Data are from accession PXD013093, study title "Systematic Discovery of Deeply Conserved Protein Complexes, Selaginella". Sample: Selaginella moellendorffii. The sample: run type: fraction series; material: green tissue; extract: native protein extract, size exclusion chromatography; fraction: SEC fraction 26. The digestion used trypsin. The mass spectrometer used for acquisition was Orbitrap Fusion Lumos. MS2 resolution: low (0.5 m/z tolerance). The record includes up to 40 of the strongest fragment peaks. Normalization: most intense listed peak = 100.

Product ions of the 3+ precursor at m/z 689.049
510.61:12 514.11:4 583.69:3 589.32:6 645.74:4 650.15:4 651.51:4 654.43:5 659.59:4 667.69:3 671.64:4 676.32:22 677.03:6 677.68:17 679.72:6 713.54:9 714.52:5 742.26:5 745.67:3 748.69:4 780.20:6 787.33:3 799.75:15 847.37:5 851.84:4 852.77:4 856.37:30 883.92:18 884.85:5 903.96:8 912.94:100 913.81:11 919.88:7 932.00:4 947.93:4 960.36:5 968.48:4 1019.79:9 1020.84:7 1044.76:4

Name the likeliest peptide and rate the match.
1. LQLIDALHGLDQATVSSGVK [confident, 99%]

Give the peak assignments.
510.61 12 unassigned
514.11 4 unassigned
583.69 3 unassigned
589.32 6 unassigned
645.74 4 unassigned
650.15 4 unassigned
651.51 4 unassigned
654.43 5 b6
659.59 4 unassigned
667.69 3 unassigned
671.64 4 unassigned
676.32 22 unassigned
677.03 6 unassigned
677.68 17 y7
679.72 6 unassigned
713.54 9 unassigned
714.52 5 unassigned
742.26 5 unassigned
745.67 3 b14(2+)
748.69 4 unassigned
780.20 6 unassigned
787.33 3 unassigned
799.75 15 y16(2+)
847.37 5 unassigned
851.84 4 unassigned
852.77 4 unassigned
856.37 30 y17(2+)
883.92 18 unassigned
884.85 5 unassigned
903.96 8 y18-H2O(2+) or y18-NH3(2+)
912.94 100 y18(2+)
913.81 11 unassigned
919.88 7 unassigned
932.00 4 unassigned
947.93 4 unassigned
960.36 5 unassigned
968.48 4 unassigned
1019.79 9 unassigned
1020.84 7 unassigned
1044.76 4 unassigned

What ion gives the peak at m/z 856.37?
That peak, m/z 856.37, is y17(2+): the last 17 residues (IDALHGLDQATVSSGVK), charge 2+.